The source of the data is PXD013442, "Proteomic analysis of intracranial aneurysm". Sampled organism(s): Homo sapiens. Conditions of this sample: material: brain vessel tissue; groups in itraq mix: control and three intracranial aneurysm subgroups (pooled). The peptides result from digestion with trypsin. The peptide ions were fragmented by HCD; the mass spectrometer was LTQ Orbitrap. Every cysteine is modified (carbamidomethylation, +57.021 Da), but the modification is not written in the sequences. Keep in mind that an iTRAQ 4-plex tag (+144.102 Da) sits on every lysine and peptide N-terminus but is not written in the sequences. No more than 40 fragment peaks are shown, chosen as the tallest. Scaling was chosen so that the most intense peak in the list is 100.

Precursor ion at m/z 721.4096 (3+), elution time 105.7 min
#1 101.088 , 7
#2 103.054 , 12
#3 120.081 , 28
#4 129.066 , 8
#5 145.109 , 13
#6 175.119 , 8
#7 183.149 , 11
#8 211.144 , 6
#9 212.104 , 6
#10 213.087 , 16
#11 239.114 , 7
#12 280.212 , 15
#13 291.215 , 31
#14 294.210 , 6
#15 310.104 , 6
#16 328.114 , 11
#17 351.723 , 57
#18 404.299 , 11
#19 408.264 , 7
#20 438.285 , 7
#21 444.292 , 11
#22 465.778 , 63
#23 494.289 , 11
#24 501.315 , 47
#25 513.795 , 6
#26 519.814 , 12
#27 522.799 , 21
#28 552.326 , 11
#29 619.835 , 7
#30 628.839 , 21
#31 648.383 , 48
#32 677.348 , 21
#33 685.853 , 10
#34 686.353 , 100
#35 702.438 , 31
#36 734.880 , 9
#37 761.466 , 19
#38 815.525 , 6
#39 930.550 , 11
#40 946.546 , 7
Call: FFLSSGLIDKVDNFK (probable)
Calculated monoisotopic mass: 2161.2149 Da
Mass error: -3.6 ppm
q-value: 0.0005
Annotation:
F immonium	120.081
whole tag	145.109
y1	291.215
y2	438.285
y6 2+	519.814
b3	552.326